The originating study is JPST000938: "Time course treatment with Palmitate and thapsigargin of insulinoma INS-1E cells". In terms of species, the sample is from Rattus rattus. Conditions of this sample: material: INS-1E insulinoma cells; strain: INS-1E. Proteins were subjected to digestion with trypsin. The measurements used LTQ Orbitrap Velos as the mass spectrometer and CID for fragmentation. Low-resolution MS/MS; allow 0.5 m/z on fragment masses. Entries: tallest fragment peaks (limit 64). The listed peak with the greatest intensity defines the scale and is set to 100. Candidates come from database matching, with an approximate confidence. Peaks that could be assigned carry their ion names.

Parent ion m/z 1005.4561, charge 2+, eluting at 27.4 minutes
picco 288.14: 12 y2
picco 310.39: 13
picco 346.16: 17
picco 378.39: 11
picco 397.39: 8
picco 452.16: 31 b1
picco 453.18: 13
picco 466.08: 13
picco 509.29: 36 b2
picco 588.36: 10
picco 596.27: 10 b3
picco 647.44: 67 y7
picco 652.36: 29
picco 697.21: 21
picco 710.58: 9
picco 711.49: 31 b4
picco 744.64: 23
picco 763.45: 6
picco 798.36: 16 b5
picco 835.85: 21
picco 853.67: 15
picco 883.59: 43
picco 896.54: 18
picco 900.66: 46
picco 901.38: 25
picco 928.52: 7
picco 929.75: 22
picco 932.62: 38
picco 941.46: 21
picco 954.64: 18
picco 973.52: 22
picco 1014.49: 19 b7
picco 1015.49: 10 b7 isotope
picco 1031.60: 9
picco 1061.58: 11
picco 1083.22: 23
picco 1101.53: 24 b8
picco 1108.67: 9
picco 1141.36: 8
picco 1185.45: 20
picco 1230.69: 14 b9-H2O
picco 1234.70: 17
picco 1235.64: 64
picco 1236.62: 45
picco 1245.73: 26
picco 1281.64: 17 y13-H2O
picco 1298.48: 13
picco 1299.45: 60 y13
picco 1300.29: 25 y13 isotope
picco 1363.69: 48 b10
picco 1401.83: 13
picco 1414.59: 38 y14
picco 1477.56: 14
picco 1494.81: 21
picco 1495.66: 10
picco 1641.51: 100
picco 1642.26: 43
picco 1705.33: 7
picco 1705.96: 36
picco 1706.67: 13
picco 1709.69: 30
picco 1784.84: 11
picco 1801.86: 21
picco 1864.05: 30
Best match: [iTRAQ8plex]-FGSDSSESM[Oxidation]DSGAGSIR - firm
Mods: an iTRAQ 8-plex tag on the N-terminus and oxidation on M9
Precursor error: +1.3 ppm
Bonds covered: 9 of 16